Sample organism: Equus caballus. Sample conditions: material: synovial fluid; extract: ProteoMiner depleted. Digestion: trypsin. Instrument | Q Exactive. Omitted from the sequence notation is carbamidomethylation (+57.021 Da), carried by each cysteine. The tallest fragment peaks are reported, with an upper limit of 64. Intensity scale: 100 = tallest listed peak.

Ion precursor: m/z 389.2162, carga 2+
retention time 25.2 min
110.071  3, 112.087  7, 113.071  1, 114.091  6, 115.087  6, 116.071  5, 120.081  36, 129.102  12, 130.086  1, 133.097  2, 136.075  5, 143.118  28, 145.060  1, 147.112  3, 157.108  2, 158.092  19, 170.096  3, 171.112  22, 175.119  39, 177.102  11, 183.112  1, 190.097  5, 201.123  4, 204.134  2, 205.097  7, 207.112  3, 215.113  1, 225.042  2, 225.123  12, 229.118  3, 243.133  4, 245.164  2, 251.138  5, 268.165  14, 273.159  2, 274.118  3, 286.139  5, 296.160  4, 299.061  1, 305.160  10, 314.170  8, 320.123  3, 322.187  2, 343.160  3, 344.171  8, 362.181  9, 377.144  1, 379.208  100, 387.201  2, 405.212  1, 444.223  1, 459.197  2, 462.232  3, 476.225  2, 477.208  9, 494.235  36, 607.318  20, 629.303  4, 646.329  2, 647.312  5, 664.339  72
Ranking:
1. LGLDGFR, near certain, 99%
Mods: none
Elemental formula: C35H56N10O10
Precursor mass error: -0.3 ppm
Bonds covered: 6 of 6
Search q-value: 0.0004
Identified fragments:
| m/z | ion |
|---|---|
| 112.087 | immonium R-NH3 |
| 120.081 | immonium F |
| 143.118 | a2+ |
| 157.108 | y1-H2O+ |
| 158.092 | y1-NH3+ |
| 171.112 | b2+ |
| 175.119 | y1+ |
| 177.102 | internal-GF-CO |
| 201.123 | internal-LD-CO |
| 205.097 | internal-GF |
| 229.118 | internal-LD |
| 286.139 | internal-GLD |
| 305.160 | y2-NH3+ |
| 320.123 | internal-DGF |
| 322.187 | y2+ |
| 343.160 | internal-GLDG |
| 362.181 | y3-NH3+ |
| 379.208 | y3+ |
| 476.225 | y4-H2O+ |
| 477.208 | y4-NH3+ |
| 494.235 | y4+ |
| 607.318 | y5+ |
| 646.329 | y6-H2O+ |
| 647.312 | y6-NH3+ |
| 664.339 | y6+ |